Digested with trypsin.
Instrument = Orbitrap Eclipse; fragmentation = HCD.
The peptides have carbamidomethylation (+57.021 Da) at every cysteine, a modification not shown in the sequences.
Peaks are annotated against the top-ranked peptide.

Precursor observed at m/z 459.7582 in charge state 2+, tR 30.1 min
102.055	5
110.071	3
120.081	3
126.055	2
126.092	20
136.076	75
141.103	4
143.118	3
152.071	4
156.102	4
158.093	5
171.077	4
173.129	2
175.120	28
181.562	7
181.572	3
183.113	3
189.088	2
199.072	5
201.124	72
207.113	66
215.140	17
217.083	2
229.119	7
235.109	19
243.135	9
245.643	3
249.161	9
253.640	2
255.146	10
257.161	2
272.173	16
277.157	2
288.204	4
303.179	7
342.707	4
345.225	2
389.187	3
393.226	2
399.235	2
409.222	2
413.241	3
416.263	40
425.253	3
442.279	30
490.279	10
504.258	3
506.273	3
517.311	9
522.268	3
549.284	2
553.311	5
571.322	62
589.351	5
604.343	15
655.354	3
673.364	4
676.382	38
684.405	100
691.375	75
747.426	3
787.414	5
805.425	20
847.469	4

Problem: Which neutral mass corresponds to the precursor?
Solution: M = (m/z − 1.00728) × 2 = 917.502 Da.

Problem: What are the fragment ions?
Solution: y1+ +R at 175.120, y2+ +P at 272.173, y3+ +K(+42.01) at 442.279, y4+ +E at 571.322, y5+ +L at 684.405, y5++ at 342.707, y6+ +Y at 847.469, b2+ +AY at 235.109, y1-NH3+ at 158.093, y2-NH3+ at 255.146, y3-NH3+ at 425.253, y4-H2O+ at 553.311, y4-H2O++ at 277.157, a2+ at 207.113, internal LE-CO at 215.140, internal LE at 243.135, internal LEK(+42.01) at 413.241, imm(E) at 102.055, imm(K(ac)-NH3) at 126.092, imm(Y) at 136.076, imm(K(ac)) at 143.118

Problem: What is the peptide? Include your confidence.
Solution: AYLEK(+42.01)PR
Match confidence: 0.99

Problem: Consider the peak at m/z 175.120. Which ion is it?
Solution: m/z 175.120 corresponds to y1+, i.e. the last residue (R), charge 1+.

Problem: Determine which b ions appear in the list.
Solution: b2.

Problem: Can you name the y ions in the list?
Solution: y1, y2, y3, y4, y5 and y6.

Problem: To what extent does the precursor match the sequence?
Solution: Theory gives m/z 459.7558; the error is then +5.2 ppm.